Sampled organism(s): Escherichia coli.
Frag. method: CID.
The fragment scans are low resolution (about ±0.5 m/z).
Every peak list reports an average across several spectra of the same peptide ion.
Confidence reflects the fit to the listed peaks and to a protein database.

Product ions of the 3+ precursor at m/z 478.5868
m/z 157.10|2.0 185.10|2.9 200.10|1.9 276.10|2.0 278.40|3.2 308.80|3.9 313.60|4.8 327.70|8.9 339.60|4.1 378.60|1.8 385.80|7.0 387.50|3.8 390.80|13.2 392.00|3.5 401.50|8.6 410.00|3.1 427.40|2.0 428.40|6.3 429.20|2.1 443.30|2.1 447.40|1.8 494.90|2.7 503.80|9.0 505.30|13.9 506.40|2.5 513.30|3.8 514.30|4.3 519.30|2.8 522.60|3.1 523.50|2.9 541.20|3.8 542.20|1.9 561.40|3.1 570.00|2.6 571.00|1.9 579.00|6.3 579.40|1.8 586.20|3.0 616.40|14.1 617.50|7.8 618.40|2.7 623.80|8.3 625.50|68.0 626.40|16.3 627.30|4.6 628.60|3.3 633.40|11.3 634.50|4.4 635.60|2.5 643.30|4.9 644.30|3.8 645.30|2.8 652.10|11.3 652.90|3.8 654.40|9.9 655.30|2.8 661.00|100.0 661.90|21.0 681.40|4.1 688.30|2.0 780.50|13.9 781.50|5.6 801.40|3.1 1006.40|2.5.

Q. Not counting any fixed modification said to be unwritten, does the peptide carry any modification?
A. Negative.

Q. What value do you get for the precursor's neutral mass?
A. 1432.739 Da, from (m/z − 1.00728) × 3.

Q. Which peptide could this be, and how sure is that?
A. IAKDPEFQNIMK, probability 0.99

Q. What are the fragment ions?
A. 505.30: y4, 633.40: y5, 780.50: y6, 390.80: y6 2+, 503.80: y8 2+, 561.40: y9 2+, 625.50: y10 2+, 661.00: y11 2+, 185.10: b2, 428.40: b4, 654.40: b6, 327.70: b6 2+, 801.40: b7, 401.50: b7 2+, 579.00: b10 2+, 652.10: y11-H2O 2+, 616.40: y5-NH3 or y10-H2O 2+, 429.20: b4 M+1, 506.40: y4 M+1, 634.50: y5 M+1, 655.30: b6 M+1, 781.50: y6 M+1

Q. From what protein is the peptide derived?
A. Tail-specific protease (prc, P23865), residues 579 to 590.

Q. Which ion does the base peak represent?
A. What appears at m/z 661.00 is y11 2+, namely the last 11 residues (AKDPEFQNIMK), charge 2+.

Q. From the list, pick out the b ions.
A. b2, b4, b6, b7 and b10.

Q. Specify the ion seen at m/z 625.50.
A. m/z 625.50 is due to y10 2+, that is, the last 10 residues (KDPEFQNIMK), charge 2+.